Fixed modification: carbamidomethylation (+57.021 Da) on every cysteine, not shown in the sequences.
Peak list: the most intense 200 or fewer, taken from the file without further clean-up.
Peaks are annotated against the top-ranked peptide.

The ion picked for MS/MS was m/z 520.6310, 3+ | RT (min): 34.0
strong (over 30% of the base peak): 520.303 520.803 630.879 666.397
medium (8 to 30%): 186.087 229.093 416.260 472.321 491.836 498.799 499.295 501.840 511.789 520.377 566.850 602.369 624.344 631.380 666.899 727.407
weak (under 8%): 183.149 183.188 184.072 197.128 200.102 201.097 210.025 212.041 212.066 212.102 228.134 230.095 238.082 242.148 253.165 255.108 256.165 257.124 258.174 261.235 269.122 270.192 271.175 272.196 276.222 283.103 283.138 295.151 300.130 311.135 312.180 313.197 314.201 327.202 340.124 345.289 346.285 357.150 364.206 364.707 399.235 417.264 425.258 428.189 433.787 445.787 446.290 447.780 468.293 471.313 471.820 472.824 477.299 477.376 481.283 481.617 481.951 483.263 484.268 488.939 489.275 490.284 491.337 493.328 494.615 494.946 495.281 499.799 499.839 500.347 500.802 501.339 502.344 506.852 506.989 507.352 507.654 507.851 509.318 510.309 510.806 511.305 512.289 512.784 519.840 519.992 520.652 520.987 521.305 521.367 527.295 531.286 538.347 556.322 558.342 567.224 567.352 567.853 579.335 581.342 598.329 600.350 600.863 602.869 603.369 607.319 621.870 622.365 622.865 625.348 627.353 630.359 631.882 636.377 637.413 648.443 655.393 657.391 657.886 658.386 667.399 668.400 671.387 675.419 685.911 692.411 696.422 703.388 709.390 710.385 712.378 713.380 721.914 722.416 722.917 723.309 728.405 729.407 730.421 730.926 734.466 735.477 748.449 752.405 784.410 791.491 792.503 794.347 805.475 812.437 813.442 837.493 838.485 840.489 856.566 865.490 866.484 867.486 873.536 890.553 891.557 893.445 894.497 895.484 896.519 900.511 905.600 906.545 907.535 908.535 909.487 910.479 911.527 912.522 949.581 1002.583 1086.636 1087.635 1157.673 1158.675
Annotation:
- 666.397: y12^2
- 630.879: y11^2
- 666.899: y12^2 iso1
- 631.380: y11^2 iso1
- 229.093: b2
- 566.850: y9^2
- 602.369: y10^2
- 667.399: y12^2 iso2
- 567.352: y9^2 iso1
- 631.882: y11^2 iso2
- 510.309: y8^2
- 734.466: y6
- 602.869: y10^2 iso1
- 300.130: b3
- 445.787: y7^2
- 721.914: y13-NH3^2
- 722.416: y13-NH3^2 iso1
- 510.806: y8^2 iso1
- 622.365: y11-NH3^2
- 201.097: a2
- 657.886: y12-NH3^2
- 357.150: b4
- 511.305: y8^2 iso2
- 212.066: b2-NH3
- 730.421: y13^2
- 538.347: y4
- 283.103: b3-NH3
- 425.258: y3
- 622.865: y11-NH3^2 iso1
- 340.124: b4-NH3
- 567.853: y9^2 iso2
- 257.124: internal QAG
- 603.369: y10^2 iso2
- 658.386: y12-NH3^2 iso1
- 730.926: y13^2 iso1
- 446.290: y7^2 iso1
- 722.917: y13-NH3^2 iso2
- 242.148: internal GAL
- 657.391: y12-H2O^2
- 428.189: b5
- 1002.583: y8-NH3
- 230.095: b2 iso1
- 200.102: internal AGA
- 873.536: y7-NH3
- 295.151: y2-NH3
- 312.180: y2
- 558.342: y9-NH3^2
- 621.870: y11-H2O^2
- 637.413: y5
- 399.235: internal LER
Interpretation: [Carbamyl]-GQAGALERPVLIHR
Assignment confidence: 99%
Also possible: none found
Modified residues: carbamylation on the N-terminus; Mass error: +1.3 ppm; Intensity explained: 35%; Backbone bonds with an ion: 12 of 13; Order not shown by the fragments: H13-R14

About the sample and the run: Source organism: Homo sapiens. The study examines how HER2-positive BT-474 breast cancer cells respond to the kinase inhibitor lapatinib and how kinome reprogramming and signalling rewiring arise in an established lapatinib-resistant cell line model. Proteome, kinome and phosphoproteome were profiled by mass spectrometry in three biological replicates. Sample conditions: strain: BT-474; material: cultured breast cancer cells; extract: full proteome, hydrophilic strong anion exchange fractionation; fraction: 1. The sample was digested using trypsin. MS2 fragmentation method: HCD.